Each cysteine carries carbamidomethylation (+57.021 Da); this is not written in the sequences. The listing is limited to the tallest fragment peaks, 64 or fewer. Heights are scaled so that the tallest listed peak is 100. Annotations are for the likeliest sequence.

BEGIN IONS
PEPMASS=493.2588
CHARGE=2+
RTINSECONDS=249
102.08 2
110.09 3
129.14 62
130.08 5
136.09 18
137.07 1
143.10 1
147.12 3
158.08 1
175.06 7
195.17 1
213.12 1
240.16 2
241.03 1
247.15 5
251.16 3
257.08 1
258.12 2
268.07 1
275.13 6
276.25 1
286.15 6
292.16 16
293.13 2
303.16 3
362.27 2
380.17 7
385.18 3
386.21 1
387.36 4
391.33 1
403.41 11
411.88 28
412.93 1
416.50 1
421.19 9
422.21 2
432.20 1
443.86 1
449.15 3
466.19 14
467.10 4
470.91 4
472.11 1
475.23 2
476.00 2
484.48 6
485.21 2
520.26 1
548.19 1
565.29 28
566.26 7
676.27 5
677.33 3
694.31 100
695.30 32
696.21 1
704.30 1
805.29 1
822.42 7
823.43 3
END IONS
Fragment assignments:
  175.06 y1 +R
  303.16 y2 +Q
  466.19 y3 +Y
  565.29 y4 +V
  694.31 y5 +E
  822.42 y6 +K
  411.88 y6 2+
  292.16 b2 +YK
  421.19 b3 +E
  286.15 y2-NH3
  449.15 y3-NH3
  676.27 y5-H2O
  275.13 b2-NH3
  422.21 b3 iso1
  467.10 y3 iso1
  566.26 y4 iso1
  695.30 y5 iso1
  823.43 y6 iso1
Possible peptides:
1. YKEVYQR, secure
Mods: none
Molecular formula: C45H68N12O13
Theoretical neutral mass: 984.5029 Da
Precursor mass error: +0.2 ppm
Intensity explained: 62%
From protein: Nebulin (NEB, P20929)
Position in protein: 7213-7219
Organism: Homo sapiens
Measured neutral mass: 984.503 Da
Stretches of unproven order: none

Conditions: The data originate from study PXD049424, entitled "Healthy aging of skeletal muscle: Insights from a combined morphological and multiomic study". Organism: Homo sapiens. Sample details: material: skeletal muscle biopsy; clinical group: healthy (no neuromuscular disorder); extract: whole tissue protein lysate, tryptic digest. Peptides were produced with trypsin as the protease. The fragmentation method was HCD, and the measurements were made on Orbitrap Fusion Lumos. Fragment m/z values are accurate only to about 0.5.